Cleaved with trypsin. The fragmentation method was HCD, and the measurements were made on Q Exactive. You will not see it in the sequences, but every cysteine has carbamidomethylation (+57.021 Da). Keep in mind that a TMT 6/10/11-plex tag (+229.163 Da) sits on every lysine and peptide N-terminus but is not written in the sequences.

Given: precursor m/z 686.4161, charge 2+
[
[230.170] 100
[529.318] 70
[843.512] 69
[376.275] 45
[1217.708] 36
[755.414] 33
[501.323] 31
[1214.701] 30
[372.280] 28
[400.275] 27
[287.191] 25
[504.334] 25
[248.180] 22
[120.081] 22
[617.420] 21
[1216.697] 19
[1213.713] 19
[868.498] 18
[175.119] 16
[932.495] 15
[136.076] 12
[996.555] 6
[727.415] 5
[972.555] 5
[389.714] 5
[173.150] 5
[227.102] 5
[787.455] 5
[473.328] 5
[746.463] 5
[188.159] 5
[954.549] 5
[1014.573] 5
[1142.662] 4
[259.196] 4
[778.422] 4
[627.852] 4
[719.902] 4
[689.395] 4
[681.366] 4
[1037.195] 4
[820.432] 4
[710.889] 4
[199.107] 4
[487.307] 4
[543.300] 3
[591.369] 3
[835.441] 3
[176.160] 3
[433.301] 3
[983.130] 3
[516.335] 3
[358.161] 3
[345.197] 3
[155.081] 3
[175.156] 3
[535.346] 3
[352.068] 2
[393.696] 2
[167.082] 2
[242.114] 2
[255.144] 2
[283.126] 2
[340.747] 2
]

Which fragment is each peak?
internal EP-CO 199.11, internal EP 227.10, intact tag 230.17, a1 259.20, b1 287.19, a2 372.28, y1 376.28, b2 400.28, y2-NH3 487.31, a3 501.32, y2 504.33, b3 529.32, y3 617.42, a5 727.42, y4 746.46, b5 755.41, y5 843.51, b6 868.50, y6-H2O 954.55, y6 972.56, b7 996.56

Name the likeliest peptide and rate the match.
  GLEPEIQK (99%)

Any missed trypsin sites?
No, none.